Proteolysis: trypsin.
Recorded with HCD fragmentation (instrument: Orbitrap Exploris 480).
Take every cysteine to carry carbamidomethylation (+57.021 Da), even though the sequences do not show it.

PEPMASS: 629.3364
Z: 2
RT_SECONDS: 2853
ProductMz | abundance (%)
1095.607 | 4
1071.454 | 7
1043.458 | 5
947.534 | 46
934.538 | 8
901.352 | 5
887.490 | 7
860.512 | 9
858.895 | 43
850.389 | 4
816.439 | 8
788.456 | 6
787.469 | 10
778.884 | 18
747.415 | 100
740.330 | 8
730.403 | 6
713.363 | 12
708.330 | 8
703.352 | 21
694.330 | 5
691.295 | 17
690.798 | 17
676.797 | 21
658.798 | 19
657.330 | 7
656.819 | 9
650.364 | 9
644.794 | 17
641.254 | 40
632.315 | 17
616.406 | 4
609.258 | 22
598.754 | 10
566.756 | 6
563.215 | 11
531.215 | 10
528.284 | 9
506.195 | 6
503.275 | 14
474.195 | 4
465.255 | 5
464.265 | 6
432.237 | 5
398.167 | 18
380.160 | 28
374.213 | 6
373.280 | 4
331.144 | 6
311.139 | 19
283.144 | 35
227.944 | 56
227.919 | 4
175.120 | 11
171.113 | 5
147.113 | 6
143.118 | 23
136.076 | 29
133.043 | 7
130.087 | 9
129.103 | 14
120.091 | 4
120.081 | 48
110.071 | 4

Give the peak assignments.
175.120 = y1 +R | 464.265 = y4 +AFA | 650.364 = y6 +SV | 747.415 = y7 +P | 374.213 = y7^2 | 860.512 = y8 +L | 947.534 = y9 +S | 311.139 = b2 +YF | 398.167 = b3 +S | 730.403 = y7-NH3 | 380.160 = b3-H2O | 283.144 = a2 | 120.081 = F immonium | 136.076 = Y immonium

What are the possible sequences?
1. YFSLPSVAFAR - 99%

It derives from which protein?
glucuronosyltransferase (LOC101700403, A0AAX6Q8V1, Heterocephalus glaber), residues 197 to 207.

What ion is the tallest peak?
m/z 747.415 is assigned as y7, that is, the last 7 residues (PSVAFAR), charge 1+.

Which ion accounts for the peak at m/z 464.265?
The peak at m/z 464.265 belongs to y4, i.e. the last 4 residues (AFAR), charge 1+.

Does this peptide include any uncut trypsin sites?
Zero.